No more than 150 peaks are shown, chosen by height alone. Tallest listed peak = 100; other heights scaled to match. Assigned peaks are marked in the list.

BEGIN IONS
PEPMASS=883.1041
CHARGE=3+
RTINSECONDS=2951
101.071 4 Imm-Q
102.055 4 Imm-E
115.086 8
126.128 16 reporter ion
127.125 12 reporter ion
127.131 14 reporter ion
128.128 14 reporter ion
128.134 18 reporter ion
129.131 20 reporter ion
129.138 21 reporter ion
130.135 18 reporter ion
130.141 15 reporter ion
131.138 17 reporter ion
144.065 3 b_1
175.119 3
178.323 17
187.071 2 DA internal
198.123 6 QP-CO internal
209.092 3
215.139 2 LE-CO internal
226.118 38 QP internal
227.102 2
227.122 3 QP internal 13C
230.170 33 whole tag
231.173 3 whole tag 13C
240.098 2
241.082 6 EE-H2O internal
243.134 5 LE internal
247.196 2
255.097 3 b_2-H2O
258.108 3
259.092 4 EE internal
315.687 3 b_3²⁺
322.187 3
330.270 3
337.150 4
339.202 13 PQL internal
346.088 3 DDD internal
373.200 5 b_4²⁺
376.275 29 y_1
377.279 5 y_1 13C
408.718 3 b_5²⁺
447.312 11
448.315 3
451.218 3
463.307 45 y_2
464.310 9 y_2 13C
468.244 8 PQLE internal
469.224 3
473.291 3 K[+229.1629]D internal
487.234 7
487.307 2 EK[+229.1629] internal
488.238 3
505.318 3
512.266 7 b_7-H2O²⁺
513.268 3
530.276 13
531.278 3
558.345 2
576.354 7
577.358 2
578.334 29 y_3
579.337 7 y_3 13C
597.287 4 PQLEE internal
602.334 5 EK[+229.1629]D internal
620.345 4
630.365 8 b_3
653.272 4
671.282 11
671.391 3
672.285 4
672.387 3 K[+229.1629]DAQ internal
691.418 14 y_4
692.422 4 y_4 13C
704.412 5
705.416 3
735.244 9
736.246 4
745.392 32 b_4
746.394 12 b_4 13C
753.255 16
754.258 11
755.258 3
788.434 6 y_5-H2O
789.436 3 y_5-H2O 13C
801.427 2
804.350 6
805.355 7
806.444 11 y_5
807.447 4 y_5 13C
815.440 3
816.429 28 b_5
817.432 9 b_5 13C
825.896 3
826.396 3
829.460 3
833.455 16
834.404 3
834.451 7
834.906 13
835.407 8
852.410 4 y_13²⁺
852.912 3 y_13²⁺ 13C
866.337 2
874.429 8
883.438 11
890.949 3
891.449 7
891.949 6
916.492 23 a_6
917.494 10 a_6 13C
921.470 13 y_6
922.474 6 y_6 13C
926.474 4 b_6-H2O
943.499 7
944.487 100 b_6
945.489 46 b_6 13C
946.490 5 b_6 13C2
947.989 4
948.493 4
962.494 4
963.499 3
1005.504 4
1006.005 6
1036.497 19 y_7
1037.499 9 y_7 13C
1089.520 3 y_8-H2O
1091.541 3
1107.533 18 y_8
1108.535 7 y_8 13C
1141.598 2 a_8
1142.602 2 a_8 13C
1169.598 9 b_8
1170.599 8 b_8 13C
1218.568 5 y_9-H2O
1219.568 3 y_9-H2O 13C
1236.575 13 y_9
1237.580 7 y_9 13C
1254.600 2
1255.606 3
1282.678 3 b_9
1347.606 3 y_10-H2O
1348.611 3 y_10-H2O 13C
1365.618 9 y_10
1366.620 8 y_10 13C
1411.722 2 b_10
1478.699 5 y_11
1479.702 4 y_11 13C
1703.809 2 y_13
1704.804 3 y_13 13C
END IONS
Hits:
1. [+42.0106]-TEK[+229.1629]DAQPQLEEADDDLDSK[+229.1629] (confidence 99%)
Monoisotopic mass: 2646.2914 Da
Share of listed intensity explained: 74%
Backbone bonds with an ion: 16 of 18
Source protein: Rho GDP-dissociation inhibitor 2 (Arhgdib, Q61599)
Organism: Mus musculus
Neutral mass: 2646.290 Da
Residues the ladder does not order: E2-K3, P7-Q8

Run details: Sample from Mus musculus. The digestion used trypsin. Acquired on Orbitrap Fusion Lumos.